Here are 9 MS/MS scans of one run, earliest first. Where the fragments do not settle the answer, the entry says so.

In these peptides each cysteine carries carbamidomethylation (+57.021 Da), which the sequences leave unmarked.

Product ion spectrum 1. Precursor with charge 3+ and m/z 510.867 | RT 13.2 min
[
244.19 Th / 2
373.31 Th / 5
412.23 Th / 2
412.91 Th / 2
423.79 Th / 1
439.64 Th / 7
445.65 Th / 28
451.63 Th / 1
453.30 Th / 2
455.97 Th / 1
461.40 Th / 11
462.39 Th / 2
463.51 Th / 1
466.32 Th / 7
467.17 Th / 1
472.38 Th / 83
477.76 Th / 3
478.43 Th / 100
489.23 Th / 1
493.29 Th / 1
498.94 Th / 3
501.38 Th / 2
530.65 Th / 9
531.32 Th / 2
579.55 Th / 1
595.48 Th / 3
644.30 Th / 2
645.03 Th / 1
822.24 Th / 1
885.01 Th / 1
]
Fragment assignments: none made
Possible peptides: not identified

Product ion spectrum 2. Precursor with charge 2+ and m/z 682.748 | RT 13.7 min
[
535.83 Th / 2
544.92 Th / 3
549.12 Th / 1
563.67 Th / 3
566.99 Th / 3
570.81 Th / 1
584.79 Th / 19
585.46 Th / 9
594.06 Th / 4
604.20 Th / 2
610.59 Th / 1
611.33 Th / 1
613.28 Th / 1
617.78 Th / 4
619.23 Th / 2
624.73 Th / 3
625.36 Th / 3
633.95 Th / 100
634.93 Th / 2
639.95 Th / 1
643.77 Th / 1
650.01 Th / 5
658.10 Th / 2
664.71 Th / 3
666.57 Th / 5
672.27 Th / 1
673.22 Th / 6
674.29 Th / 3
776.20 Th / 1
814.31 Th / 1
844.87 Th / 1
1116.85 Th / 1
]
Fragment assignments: none made
Possible peptides: none found

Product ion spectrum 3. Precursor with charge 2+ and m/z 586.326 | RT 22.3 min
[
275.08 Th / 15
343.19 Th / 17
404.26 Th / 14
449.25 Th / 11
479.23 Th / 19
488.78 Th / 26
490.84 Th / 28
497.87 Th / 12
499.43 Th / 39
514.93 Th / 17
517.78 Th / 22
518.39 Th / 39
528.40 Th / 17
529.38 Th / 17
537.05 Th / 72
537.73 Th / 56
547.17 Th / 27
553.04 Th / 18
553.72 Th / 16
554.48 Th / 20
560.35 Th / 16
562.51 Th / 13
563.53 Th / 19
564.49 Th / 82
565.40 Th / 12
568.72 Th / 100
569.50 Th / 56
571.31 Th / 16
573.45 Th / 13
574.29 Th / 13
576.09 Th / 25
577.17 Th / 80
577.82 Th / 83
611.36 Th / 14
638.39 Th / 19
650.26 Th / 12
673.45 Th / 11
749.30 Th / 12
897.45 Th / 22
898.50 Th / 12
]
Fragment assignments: y3 +PAR 343.19, y4 +R 499.43, y8 897.45, y8 2+ 449.25, y9 2+ +H 517.78, b2 +HH 275.08, b6 673.45, y5-NH3 611.36, parent-H2O 2+ 577.17, y8 iso1 898.50
Possible peptides:
#1 HHGLVERPAR 50%

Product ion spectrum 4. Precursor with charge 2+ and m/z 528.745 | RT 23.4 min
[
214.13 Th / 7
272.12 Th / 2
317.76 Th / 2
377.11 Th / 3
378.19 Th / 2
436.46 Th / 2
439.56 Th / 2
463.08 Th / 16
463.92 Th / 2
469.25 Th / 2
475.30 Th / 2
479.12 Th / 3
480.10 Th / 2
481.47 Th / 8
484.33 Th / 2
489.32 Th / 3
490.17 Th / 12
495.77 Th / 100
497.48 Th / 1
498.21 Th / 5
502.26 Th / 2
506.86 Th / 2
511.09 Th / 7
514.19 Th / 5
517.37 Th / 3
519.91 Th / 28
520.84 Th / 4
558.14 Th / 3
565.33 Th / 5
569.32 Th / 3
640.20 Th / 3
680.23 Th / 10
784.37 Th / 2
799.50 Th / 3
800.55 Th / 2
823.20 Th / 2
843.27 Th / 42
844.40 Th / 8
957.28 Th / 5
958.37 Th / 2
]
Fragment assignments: y6 680.23, y7 +Y 843.27, y8 +N 957.28, y8 2+ 479.12, b2 +VN 214.13, b3 +Y 377.11, b7 823.20, parent-H2O 2+ 519.91, y7 iso1 844.40, y8 iso1 958.37
Possible peptides:
#1 VNYDTTESK 90%
Modified residues: none | Calculated mass: 1055.4771 Da | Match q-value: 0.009 | Source protein: U1 small nuclear ribonucleoprotein 70 kDa (Snrnp70, Q62376) | Order not shown by the fragments: D4-E7, S8-K9

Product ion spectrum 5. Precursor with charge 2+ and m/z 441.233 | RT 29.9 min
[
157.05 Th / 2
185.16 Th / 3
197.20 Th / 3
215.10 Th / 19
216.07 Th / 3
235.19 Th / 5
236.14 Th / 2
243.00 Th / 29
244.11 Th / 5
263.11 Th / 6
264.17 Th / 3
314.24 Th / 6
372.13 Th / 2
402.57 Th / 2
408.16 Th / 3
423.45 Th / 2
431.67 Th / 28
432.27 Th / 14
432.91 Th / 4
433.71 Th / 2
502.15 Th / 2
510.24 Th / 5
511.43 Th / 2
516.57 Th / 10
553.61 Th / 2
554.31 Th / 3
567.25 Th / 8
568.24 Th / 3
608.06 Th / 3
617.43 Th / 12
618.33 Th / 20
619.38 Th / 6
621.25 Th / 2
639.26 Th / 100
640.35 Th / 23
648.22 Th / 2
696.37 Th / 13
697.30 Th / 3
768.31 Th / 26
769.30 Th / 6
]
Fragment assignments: y4 510.24, y5 +E 639.26, y6 +E 768.31, b2 +IE 243.00, b3 +E 372.13, b5 +YI 648.22, y5-H2O 621.25, a2 215.10, parent-H2O 2+ 432.27, y4 iso1 511.43, y5 iso1 640.35, y6 iso1 769.30
Possible peptides:
#1 IEEYISK 75%

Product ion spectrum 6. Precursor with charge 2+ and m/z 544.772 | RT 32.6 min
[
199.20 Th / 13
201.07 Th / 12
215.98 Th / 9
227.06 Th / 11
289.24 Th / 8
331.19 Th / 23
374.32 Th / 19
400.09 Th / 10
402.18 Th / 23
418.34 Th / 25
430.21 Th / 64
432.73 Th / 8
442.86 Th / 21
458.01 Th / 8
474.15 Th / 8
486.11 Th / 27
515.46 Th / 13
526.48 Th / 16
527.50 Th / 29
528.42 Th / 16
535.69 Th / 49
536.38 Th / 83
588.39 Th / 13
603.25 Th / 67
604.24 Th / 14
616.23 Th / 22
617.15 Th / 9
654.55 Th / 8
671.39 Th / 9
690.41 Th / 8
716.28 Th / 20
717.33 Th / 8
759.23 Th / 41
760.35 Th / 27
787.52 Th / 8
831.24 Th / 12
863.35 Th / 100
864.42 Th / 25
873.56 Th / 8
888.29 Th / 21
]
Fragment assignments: none made
Possible peptides: not identified

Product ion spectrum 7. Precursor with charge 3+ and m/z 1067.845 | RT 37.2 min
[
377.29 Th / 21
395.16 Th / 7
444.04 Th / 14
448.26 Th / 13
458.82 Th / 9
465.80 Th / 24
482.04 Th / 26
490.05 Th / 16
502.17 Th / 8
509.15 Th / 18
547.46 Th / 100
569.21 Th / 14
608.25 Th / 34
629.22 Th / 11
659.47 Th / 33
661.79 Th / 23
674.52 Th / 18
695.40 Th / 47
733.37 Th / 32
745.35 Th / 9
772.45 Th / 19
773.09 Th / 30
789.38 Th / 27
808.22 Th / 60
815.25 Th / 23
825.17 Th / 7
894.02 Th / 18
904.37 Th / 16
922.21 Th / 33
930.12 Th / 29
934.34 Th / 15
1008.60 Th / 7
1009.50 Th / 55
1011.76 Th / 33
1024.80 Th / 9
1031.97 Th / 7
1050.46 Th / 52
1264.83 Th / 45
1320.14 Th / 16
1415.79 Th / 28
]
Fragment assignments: none made
Possible peptides: no confident match

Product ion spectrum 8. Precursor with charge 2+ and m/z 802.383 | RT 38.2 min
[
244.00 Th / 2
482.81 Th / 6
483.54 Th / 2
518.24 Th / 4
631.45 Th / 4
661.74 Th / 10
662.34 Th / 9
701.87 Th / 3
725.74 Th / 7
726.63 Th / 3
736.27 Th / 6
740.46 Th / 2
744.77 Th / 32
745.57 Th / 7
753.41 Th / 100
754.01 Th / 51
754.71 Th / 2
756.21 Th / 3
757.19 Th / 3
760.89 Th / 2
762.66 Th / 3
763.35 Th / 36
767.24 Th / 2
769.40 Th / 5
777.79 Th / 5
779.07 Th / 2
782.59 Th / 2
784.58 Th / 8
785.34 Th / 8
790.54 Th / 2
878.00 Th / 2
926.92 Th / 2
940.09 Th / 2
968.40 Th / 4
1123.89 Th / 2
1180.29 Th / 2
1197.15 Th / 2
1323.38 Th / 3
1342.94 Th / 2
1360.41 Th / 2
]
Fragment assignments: none made
Possible peptides: no peptide assigned

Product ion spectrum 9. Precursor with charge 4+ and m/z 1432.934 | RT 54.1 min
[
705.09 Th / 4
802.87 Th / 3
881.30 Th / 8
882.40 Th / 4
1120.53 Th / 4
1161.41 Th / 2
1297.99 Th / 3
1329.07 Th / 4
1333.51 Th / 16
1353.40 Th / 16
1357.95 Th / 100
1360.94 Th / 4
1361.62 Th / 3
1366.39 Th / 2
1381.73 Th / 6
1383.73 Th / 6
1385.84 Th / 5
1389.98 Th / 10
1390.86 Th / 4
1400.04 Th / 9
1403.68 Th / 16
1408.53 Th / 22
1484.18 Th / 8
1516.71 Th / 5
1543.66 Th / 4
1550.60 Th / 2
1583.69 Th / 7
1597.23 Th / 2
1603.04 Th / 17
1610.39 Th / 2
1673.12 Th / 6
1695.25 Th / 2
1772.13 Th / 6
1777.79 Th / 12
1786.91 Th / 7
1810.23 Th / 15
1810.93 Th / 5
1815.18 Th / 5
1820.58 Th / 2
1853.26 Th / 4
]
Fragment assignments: none made
Possible peptides: no confident match

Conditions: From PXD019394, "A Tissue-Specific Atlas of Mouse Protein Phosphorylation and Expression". Origin (species): Mus musculus. Part of a tissue atlas of mouse protein expression and phosphorylation across nine tissues. These runs hold brain protein expression profiled by GeLC-MS, with 12 gel slices, and testis phosphoproteome profiled by SCX fractionation and IMAC enrichment, with 12 fractions each injected twice. Sample details: run type: fraction series; material: testis; extract: phosphopeptides, SCX-IMAC enrichment; fraction: 8. The proteins underwent trypsin digestion. MS2 spectra: CID, acquired on LTQ Orbitrap. Fragment m/z values are accurate only to about 0.5.